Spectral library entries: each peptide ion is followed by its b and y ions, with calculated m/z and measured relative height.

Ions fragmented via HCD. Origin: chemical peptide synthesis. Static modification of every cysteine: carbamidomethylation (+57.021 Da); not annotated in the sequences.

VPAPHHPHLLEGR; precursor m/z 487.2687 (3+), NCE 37
(175.119,340) [y(1)] (197.128,130) [b(2)] (232.140,180) [y(2)] (361.183,120) [y(3)] (362.709,120) [y(6)++]
(411.235,130) [y(7)++] (474.267,160) [y(4)] (479.764,140) [y(8)++] (548.294,130) [y(9)++] (587.351,210) [y(5)]
(596.820,160) [y(10)++] (632.339,90) [y(11)++] (680.865,40) [y(12)++] (724.410,150) [y(6)] (821.463,999) [y(7)]
(958.522,240) [y(8)]

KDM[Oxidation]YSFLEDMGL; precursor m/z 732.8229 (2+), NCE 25
(132.102,210) [y(1)] (189.123,939) [y(2)] (320.164,400) [y(3)] (391.165,80) [b(3)] (394.668,10) [b(6)++]
(435.191,260) [y(4)] (451.210,100) [b(7)++] (515.731,210) [b(8)++] (554.228,170) [b(4)] (564.233,320) [y(5)]
(573.245,759) [b(9)++] (638.765,140) [b(10)++] (641.260,210) [b(5)] (667.276,290) [b(11)++] (677.317,160) [y(6)]
(788.328,380) [b(6)] (824.386,70) [y(7)] (901.412,609) [b(7)] (911.418,40) [y(8)] (1030.455,400) [b(8)]
(1074.481,20) [y(9)] (1145.482,999) [b(9)] (1276.522,360) [b(10)] (1333.544,140) [b(11)]

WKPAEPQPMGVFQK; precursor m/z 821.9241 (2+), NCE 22
(147.113,40) [y(1)] (275.171,20) [y(2)] (315.182,470) [b(2)] (422.240,40) [y(3)] (483.271,30) [b(4)]
(612.314,130) [b(5)] (664.837,609) [y(12)++] (728.884,70) [y(13)++] (748.871,30) [b(13)++] (806.423,90) [y(7)]
(837.425,30) [b(7)] (1031.534,330) [y(9)] (1160.577,30) [y(10)] (1221.609,30) [b(11)] (1231.614,30) [y(11)]
(1328.667,999) [y(12)] (1368.677,30) [b(12)] (1496.735,20) [b(13)]

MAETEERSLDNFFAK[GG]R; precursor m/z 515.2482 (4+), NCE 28
(175.119,70) [y(1)] (203.085,200) [b(2)] (244.651,30) [y(3)++] (318.185,140) [y(4)++] (332.127,80) [b(3)]
(391.719,70) [y(5)++] (417.257,180) [y(2)] (433.175,30) [b(4)] (467.700,10) [b(8)++] (488.294,999) [y(3)]
(524.242,20) [b(9)++] (562.218,20) [b(5)] (576.288,30) [y(13)+++] (581.756,180) [b(10)++] (619.303,20) [y(14)+++]
(635.362,819) [y(4)] (638.777,270) [b(11)++] (642.982,40) [y(15)+++] (684.363,10) [y(10)++] (712.312,110) [b(12)++]
(748.884,50) [y(11)++] (782.431,60) [y(5)] (813.405,70) [y(12)++] (863.929,260) [y(13)++] (928.450,20) [y(14)++]
(934.393,10) [b(8)] (1011.501,20) [y(7)] (1047.478,20) [b(9)] (1162.505,70) [b(10)] (1276.547,100) [b(11)]

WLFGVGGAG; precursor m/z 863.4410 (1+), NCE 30
(147.076,80) [y(2)] (204.098,80) [y(3)] (261.119,480) [y(4)] (300.171,999) [b(2)] (360.188,180) [y(5)]
(447.239,150) [b(3)] (504.261,509) [b(4)] (564.278,709) [y(7)] (603.329,430) [b(5)] (660.350,130) [b(6)]
(677.362,50) [y(8)] (717.372,60) [b(7)] (788.409,100) [b(8)]